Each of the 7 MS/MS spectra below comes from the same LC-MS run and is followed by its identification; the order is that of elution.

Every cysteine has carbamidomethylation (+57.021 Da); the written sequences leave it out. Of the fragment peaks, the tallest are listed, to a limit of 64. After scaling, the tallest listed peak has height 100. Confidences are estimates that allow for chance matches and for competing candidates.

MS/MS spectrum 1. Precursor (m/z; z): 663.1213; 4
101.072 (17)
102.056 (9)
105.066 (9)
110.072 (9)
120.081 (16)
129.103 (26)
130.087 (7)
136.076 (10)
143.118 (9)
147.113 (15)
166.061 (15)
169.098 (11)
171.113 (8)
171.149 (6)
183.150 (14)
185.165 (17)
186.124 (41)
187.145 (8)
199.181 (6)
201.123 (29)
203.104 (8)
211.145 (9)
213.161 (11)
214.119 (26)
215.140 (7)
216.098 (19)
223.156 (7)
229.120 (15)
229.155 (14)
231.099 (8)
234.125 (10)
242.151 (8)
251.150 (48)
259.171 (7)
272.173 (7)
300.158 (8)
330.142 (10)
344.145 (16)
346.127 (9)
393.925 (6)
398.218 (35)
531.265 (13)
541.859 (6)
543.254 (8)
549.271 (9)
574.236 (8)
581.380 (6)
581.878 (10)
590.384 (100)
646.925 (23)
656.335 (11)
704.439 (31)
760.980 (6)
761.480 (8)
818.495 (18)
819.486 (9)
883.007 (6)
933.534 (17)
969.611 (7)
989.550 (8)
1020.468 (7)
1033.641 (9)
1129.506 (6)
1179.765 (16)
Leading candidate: NVNSQLQTEDIDIPLTQIRPVKK (99%)
Marked peaks:
101.072 (17) (imm. Q)
102.056 (9) (imm. E)
105.066 (9) (n/a)
110.072 (9) (n/a)
120.081 (16) (n/a)
129.103 (26) (y1-H2O)
130.087 (7) (y1-NH3)
136.076 (10) (n/a)
143.118 (9) (n/a)
147.113 (15) (y1)
166.061 (15) (n/a)
169.098 (11) (n/a)
171.113 (8) (n/a)
171.149 (6) (n/a)
183.150 (14) (internal IP-CO)
185.165 (17) (n/a)
186.124 (41) (a2)
187.145 (8) (internal LT-CO)
199.181 (6) (n/a)
201.123 (29) (internal DI-CO)
203.104 (8) (internal TE-CO)
211.145 (9) (internal IP)
213.161 (11) (n/a)
214.119 (26) (b2)
215.140 (7) (internal LT)
216.098 (19) (internal SQ)
223.156 (7) (n/a)
229.120 (15) (internal DI)
229.155 (14) (n/a)
231.099 (8) (internal TE)
234.125 (10) (n/a)
242.151 (8) (internal QL)
251.150 (48) (n/a)
259.171 (7) (n/a)
272.173 (7) (n/a)
300.158 (8) (n/a)
330.142 (10) (internal NSQ)
344.145 (16) (internal DID)
346.127 (9) (internal TED)
393.925 (6) (y10+++)
398.218 (35) (n/a)
531.265 (13) (n/a)
541.859 (6) (y9++)
543.254 (8) (b5)
549.271 (9) (n/a)
574.236 (8) (n/a)
581.380 (6) (y10-H2O++)
581.878 (10) (n/a)
590.384 (100) (y10++)
646.925 (23) (y11++)
656.335 (11) (b6)
704.439 (31) (y12++)
760.980 (6) (y13++)
761.480 (8) (y13++ isotope)
818.495 (18) (y14++)
819.486 (9) (n/a)
883.007 (6) (y15++)
933.534 (17) (y16++)
969.611 (7) (n/a)
989.550 (8) (n/a)
1020.468 (7) (n/a)
1033.641 (9) (n/a)
1129.506 (6) (b10)
1179.765 (16) (y10)

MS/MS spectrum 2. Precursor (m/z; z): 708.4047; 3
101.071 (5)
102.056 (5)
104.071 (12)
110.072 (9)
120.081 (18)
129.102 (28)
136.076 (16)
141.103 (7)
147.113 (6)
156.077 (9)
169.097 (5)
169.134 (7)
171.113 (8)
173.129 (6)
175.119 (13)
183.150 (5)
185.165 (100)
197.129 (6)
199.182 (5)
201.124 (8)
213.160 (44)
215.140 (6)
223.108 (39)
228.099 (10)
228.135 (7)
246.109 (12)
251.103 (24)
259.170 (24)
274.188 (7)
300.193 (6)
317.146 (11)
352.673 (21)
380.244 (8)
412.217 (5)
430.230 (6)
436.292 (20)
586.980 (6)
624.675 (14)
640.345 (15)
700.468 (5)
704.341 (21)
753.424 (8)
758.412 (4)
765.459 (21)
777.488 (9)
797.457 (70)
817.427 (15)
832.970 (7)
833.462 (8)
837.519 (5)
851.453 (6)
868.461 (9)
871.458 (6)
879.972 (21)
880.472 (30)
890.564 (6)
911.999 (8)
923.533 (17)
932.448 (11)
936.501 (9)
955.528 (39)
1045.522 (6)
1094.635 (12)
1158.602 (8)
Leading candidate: LVSSAAPPLKLIDLPGM[Oxidation]EVR with an M+1 precursor (98%)
Marked peaks:
101.071 (5) (n/a)
102.056 (5) (imm. E)
104.071 (12) (n/a)
110.072 (9) (n/a)
120.081 (18) (n/a)
129.102 (28) (n/a)
136.076 (16) (n/a)
141.103 (7) (internal AP-CO)
147.113 (6) (n/a)
156.077 (9) (n/a)
169.097 (5) (internal AP)
169.134 (7) (n/a)
171.113 (8) (n/a)
173.129 (6) (n/a)
175.119 (13) (y1)
183.150 (5) (n/a)
185.165 (100) (a2)
197.129 (6) (n/a)
199.182 (5) (n/a)
201.124 (8) (n/a)
213.160 (44) (b2)
215.140 (6) (n/a)
223.108 (39) (n/a)
228.099 (10) (internal SSA-H2O)
228.135 (7) (n/a)
246.109 (12) (internal SSA)
251.103 (24) (n/a)
259.170 (24) (n/a)
274.188 (7) (y2)
300.193 (6) (b3)
317.146 (11) (internal SSAA)
352.673 (21) (y6++)
380.244 (8) (n/a)
412.217 (5) (n/a)
430.230 (6) (n/a)
436.292 (20) (internal PPLK)
586.980 (6) (n/a)
624.675 (14) (n/a)
640.345 (15) (y6-CH4SO)
700.468 (5) (n/a)
704.341 (21) (y6)
753.424 (8) (y7-CH4SO)
758.412 (4) (n/a)
765.459 (21) (y14-CH4SO++)
777.488 (9) (n/a)
797.457 (70) (y14++)
817.427 (15) (y7)
832.970 (7) (y15++)
833.462 (8) (n/a)
837.519 (5) (n/a)
851.453 (6) (n/a)
868.461 (9) (n/a)
871.458 (6) (n/a)
879.972 (21) (n/a)
880.472 (30) (n/a)
890.564 (6) (n/a)
911.999 (8) (y17++)
923.533 (17) (y18-CH4SO++)
932.448 (11) (y8)
936.501 (9) (n/a)
955.528 (39) (y18++)
1045.522 (6) (y9)
1094.635 (12) (n/a)
1158.602 (8) (n/a)

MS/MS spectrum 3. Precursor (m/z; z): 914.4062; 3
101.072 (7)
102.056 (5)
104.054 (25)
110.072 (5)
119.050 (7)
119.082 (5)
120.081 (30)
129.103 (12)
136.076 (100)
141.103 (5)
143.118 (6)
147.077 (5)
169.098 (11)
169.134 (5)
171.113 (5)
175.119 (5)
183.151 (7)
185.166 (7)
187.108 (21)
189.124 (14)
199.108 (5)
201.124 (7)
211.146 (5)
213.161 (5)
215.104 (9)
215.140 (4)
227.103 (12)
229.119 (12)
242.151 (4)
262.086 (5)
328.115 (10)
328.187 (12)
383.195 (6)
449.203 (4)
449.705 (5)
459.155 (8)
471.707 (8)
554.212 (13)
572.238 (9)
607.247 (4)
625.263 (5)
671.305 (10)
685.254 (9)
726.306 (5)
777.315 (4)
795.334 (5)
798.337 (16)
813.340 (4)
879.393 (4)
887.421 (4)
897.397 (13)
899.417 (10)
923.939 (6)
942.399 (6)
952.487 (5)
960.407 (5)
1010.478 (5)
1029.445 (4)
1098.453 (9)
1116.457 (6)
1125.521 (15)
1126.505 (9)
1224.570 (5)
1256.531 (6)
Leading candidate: TCSYLTSFSSYMPEPDDMLVLDVA (90%)
Marked peaks:
101.072 (7) (n/a)
102.056 (5) (imm. E)
104.054 (25) (imm. M)
110.072 (5) (n/a)
119.050 (7) (n/a)
119.082 (5) (n/a)
120.081 (30) (imm. F)
129.103 (12) (n/a)
136.076 (100) (imm. Y)
141.103 (5) (n/a)
143.118 (6) (n/a)
147.077 (5) (n/a)
169.098 (11) (n/a)
169.134 (5) (n/a)
171.113 (5) (y2-H2O)
175.119 (5) (n/a)
183.151 (7) (n/a)
185.166 (7) (n/a)
187.108 (21) (n/a)
189.124 (14) (y2)
199.108 (5) (n/a)
201.124 (7) (n/a)
211.146 (5) (n/a)
213.161 (5) (n/a)
215.104 (9) (n/a)
215.140 (4) (n/a)
227.103 (12) (n/a)
229.119 (12) (n/a)
242.151 (4) (n/a)
262.086 (5) (b2)
328.115 (10) (internal PDD)
328.187 (12) (internal VLD)
383.195 (6) (n/a)
449.203 (4) (n/a)
449.705 (5) (n/a)
459.155 (8) (internal PDDM)
471.707 (8) (n/a)
554.212 (13) (n/a)
572.238 (9) (internal PDDML)
607.247 (4) (b5-H2O)
625.263 (5) (b5)
671.305 (10) (internal PDDMLV)
685.254 (9) (n/a)
726.306 (5) (b6)
777.315 (4) (n/a)
795.334 (5) (b7-H2O)
798.337 (16) (n/a)
813.340 (4) (b7)
879.393 (4) (n/a)
887.421 (4) (n/a)
897.397 (13) (n/a)
899.417 (10) (n/a)
923.939 (6) (n/a)
942.399 (6) (b8-H2O)
952.487 (5) (n/a)
960.407 (5) (b8)
1010.478 (5) (n/a)
1029.445 (4) (b9-H2O)
1098.453 (9) (n/a)
1116.457 (6) (b10-H2O)
1125.521 (15) (n/a)
1126.505 (9) (n/a)
1224.570 (5) (n/a)
1256.531 (6) (n/a)

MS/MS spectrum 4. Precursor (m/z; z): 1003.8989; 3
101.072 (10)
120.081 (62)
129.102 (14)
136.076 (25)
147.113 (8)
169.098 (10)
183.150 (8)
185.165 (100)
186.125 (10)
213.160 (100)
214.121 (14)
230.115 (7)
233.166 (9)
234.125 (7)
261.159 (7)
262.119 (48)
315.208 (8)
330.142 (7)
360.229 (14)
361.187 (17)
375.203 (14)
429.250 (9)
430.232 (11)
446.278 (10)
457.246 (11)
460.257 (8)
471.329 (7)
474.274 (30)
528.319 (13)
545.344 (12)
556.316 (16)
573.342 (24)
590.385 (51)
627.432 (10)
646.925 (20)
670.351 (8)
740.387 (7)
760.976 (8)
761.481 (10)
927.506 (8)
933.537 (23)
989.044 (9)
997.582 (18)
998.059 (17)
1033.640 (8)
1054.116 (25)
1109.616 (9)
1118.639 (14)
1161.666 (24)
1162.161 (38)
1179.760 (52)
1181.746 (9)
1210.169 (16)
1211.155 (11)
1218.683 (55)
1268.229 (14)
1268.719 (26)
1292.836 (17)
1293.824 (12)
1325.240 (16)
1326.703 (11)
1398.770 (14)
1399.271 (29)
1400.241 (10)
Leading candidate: VLFNVNSQLQTEDIDIPLTQIRPVKK with an M+1 precursor (99%)
Marked peaks:
101.072 (10) (imm. Q)
120.081 (62) (imm. F)
129.102 (14) (y1-H2O)
136.076 (25) (n/a)
147.113 (8) (y1)
169.098 (10) (n/a)
183.150 (8) (n/a)
185.165 (100) (a2)
186.125 (10) (internal NV-CO)
213.160 (100) (b2)
214.121 (14) (internal NV)
230.115 (7) (internal QT)
233.166 (9) (internal LF-CO)
234.125 (7) (internal FN-CO)
261.159 (7) (internal LF)
262.119 (48) (internal FN)
315.208 (8) (n/a)
330.142 (7) (internal NSQ)
360.229 (14) (b3)
361.187 (17) (internal FNV)
375.203 (14) (internal LFN)
429.250 (9) (n/a)
430.232 (11) (n/a)
446.278 (10) (a4)
457.246 (11) (b4-NH3)
460.257 (8) (n/a)
471.329 (7) (y4)
474.274 (30) (b4)
528.319 (13) (n/a)
545.344 (12) (a5)
556.316 (16) (b5-NH3)
573.342 (24) (b5)
590.385 (51) (y10++)
627.432 (10) (y5)
646.925 (20) (y11++)
670.351 (8) (b6-NH3)
740.387 (7) (n/a)
760.976 (8) (y13++)
761.481 (10) (y13++ isotope)
927.506 (8) (n/a)
933.537 (23) (y16++)
989.044 (9) (y17-NH3++)
997.582 (18) (y17++)
998.059 (17) (n/a)
1033.640 (8) (n/a)
1054.116 (25) (y18++)
1109.616 (9) (y19-NH3++)
1118.639 (14) (n/a)
1161.666 (24) (y20++)
1162.161 (38) (y20++ isotope)
1179.760 (52) (y10)
1181.746 (9) (n/a)
1210.169 (16) (y21-NH3++)
1211.155 (11) (n/a)
1218.683 (55) (y21++)
1268.229 (14) (y22++)
1268.719 (26) (n/a)
1292.836 (17) (y11)
1293.824 (12) (n/a)
1325.240 (16) (y23++)
1326.703 (11) (n/a)
1398.770 (14) (y24++)
1399.271 (29) (y24++ isotope)
1400.241 (10) (n/a)

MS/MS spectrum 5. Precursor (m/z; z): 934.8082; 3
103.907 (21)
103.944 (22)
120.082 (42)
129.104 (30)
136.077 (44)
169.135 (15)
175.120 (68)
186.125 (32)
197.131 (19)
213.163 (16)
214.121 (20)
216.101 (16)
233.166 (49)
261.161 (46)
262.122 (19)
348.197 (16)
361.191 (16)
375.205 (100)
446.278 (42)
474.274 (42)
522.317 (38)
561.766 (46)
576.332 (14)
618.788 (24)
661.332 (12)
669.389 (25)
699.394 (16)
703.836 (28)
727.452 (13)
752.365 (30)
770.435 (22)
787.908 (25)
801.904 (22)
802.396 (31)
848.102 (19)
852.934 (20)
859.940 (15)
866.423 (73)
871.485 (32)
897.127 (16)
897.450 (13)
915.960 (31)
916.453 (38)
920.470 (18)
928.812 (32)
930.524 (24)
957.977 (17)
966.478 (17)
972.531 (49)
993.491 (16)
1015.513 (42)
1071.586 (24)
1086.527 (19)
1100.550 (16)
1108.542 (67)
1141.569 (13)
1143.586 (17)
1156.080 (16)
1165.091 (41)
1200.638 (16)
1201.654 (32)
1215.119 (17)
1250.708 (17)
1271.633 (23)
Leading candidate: IFNVLGEPVDNLGPVEVTTTFPIHR, carrying a calcium ion in place of two protons (+37.947 Da) at an undetermined site (90%)
Marked peaks:
103.907 (21) (n/a)
103.944 (22) (n/a)
120.082 (42) (imm. F)
129.104 (30) (n/a)
136.077 (44) (n/a)
169.135 (15) (internal PV-CO)
175.120 (68) (y1)
186.125 (32) (internal NV-CO)
197.131 (19) (internal PV)
213.163 (16) (internal VL)
214.121 (20) (internal NV)
216.101 (16) (n/a)
233.166 (49) (a2)
261.161 (46) (b2)
262.122 (19) (internal FN)
348.197 (16) (n/a)
361.191 (16) (internal FNV)
375.205 (100) (b3)
446.278 (42) (a4)
474.274 (42) (b4)
522.317 (38) (y4)
561.766 (46) (n/a)
576.332 (14) (n/a)
618.788 (24) (n/a)
661.332 (12) (n/a)
669.389 (25) (y5)
699.394 (16) (n/a)
703.836 (28) (n/a)
727.452 (13) (n/a)
752.365 (30) (n/a)
770.435 (22) (y6)
787.908 (25) (n/a)
801.904 (22) (n/a)
802.396 (31) (n/a)
848.102 (19) (y23+++)
852.934 (20) (n/a)
859.940 (15) (n/a)
866.423 (73) (n/a)
871.485 (32) (y7)
897.127 (16) (n/a)
897.450 (13) (n/a)
915.960 (31) (n/a)
916.453 (38) (n/a)
920.470 (18) (n/a)
928.812 (32) (parent-H2O+++)
930.524 (24) (n/a)
957.977 (17) (y17-H2O++)
966.478 (17) (n/a)
972.531 (49) (y8)
993.491 (16) (n/a)
1015.513 (42) (y18++)
1071.586 (24) (n/a)
1086.527 (19) (n/a)
1100.550 (16) (n/a)
1108.542 (67) (y20++)
1141.569 (13) (n/a)
1143.586 (17) (n/a)
1156.080 (16) (y21-H2O++)
1165.091 (41) (y21++)
1200.638 (16) (y10)
1201.654 (32) (n/a)
1215.119 (17) (n/a)
1250.708 (17) (n/a)
1271.633 (23) (y23++)

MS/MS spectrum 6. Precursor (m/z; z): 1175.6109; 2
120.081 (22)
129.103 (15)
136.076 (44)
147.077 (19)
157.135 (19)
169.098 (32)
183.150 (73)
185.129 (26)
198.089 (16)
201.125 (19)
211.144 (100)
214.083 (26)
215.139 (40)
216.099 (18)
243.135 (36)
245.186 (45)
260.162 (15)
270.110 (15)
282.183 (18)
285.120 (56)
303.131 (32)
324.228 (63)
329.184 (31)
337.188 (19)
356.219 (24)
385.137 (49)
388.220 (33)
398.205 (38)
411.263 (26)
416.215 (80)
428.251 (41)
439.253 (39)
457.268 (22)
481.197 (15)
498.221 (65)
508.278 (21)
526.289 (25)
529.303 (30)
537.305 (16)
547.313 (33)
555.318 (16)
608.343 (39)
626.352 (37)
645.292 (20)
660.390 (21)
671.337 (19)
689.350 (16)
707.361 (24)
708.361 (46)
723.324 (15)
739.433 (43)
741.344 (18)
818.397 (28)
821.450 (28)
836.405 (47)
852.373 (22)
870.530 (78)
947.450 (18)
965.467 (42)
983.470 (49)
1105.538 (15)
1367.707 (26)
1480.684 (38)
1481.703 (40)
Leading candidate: ELLTSYEFPGDDIPIISGSALL (90%)
Marked peaks:
120.081 (22) (imm. F)
129.103 (15) (n/a)
136.076 (44) (imm. Y)
147.077 (19) (n/a)
157.135 (19) (n/a)
169.098 (32) (n/a)
183.150 (73) (n/a)
185.129 (26) (n/a)
198.089 (16) (internal GSA-H2O)
201.125 (19) (n/a)
211.144 (100) (n/a)
214.083 (26) (n/a)
215.139 (40) (a2)
216.099 (18) (internal GSA)
243.135 (36) (b2)
245.186 (45) (y2)
260.162 (15) (n/a)
270.110 (15) (internal PGD)
282.183 (18) (n/a)
285.120 (56) (n/a)
303.131 (32) (internal SGSA)
324.228 (63) (internal IPI)
329.184 (31) (internal GSAL)
337.188 (19) (n/a)
356.219 (24) (b3)
385.137 (49) (internal PGDD)
388.220 (33) (n/a)
398.205 (38) (n/a)
411.263 (26) (internal PIIS)
416.215 (80) (n/a)
428.251 (41) (n/a)
439.253 (39) (b4-H2O)
457.268 (22) (b4)
481.197 (15) (internal TSYE)
498.221 (65) (internal PGDDI)
508.278 (21) (n/a)
526.289 (25) (b5-H2O)
529.303 (30) (y6-H2O)
537.305 (16) (n/a)
547.313 (33) (y6)
555.318 (16) (internal PIISGS)
608.343 (39) (n/a)
626.352 (37) (n/a)
645.292 (20) (n/a)
660.390 (21) (y7)
671.337 (19) (n/a)
689.350 (16) (b6-H2O)
707.361 (24) (b6)
708.361 (46) (n/a)
723.324 (15) (n/a)
739.433 (43) (n/a)
741.344 (18) (n/a)
818.397 (28) (b7-H2O)
821.450 (28) (n/a)
836.405 (47) (b7)
852.373 (22) (n/a)
870.530 (78) (y9)
947.450 (18) (n/a)
965.467 (42) (b8-H2O)
983.470 (49) (b8)
1105.538 (15) (n/a)
1367.707 (26) (n/a)
1480.684 (38) (b13)
1481.703 (40) (n/a)

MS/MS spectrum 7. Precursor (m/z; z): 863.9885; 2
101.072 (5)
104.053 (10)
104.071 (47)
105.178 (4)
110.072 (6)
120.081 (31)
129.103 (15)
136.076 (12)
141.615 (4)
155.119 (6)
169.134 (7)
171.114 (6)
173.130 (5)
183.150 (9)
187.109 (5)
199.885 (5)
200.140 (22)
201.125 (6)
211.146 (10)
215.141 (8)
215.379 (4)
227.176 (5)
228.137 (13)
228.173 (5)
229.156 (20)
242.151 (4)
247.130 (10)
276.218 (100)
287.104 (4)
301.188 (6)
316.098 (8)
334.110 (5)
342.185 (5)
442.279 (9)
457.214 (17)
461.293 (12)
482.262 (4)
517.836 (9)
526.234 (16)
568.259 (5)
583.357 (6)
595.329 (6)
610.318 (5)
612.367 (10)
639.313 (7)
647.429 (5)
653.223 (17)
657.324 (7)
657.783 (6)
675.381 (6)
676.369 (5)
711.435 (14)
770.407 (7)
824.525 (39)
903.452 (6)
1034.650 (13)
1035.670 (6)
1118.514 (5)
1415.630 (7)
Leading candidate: KALEAVVLPLMDSLID (99%)
Marked peaks:
101.072 (5) (n/a)
104.053 (10) (imm. M)
104.071 (47) (n/a)
105.178 (4) (n/a)
110.072 (6) (n/a)
120.081 (31) (n/a)
129.103 (15) (n/a)
136.076 (12) (n/a)
141.615 (4) (n/a)
155.119 (6) (n/a)
169.134 (7) (n/a)
171.114 (6) (n/a)
173.130 (5) (n/a)
183.150 (9) (n/a)
187.109 (5) (n/a)
199.885 (5) (n/a)
200.140 (22) (b2)
201.125 (6) (n/a)
211.146 (10) (n/a)
215.141 (8) (n/a)
215.379 (4) (n/a)
227.176 (5) (n/a)
228.137 (13) (n/a)
228.173 (5) (n/a)
229.156 (20) (n/a)
242.151 (4) (n/a)
247.130 (10) (y2)
276.218 (100) (n/a)
287.104 (4) (n/a)
301.188 (6) (n/a)
316.098 (8) (internal MDS-H2O)
334.110 (5) (internal MDS)
342.185 (5) (internal PLM)
442.279 (9) (n/a)
457.214 (17) (internal PLMD)
461.293 (12) (b9++)
482.262 (4) (n/a)
517.836 (9) (b10++)
526.234 (16) (n/a)
568.259 (5) (n/a)
583.357 (6) (b11++)
595.329 (6) (n/a)
610.318 (5) (n/a)
612.367 (10) (b6)
639.313 (7) (n/a)
647.429 (5) (n/a)
653.223 (17) (n/a)
657.324 (7) (n/a)
657.783 (6) (n/a)
675.381 (6) (b13-H2O++)
676.369 (5) (n/a)
711.435 (14) (b7)
770.407 (7) (n/a)
824.525 (39) (b8)
903.452 (6) (y8)
1034.650 (13) (b10)
1035.670 (6) (n/a)
1118.514 (5) (n/a)
1415.630 (7) (n/a)

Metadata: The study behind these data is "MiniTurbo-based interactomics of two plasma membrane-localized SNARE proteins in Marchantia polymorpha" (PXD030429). Sample: Marchantia polymorpha. The protein sample was treated with trypsin for digestion. MS2 spectra: HCD, acquired on Q Exactive.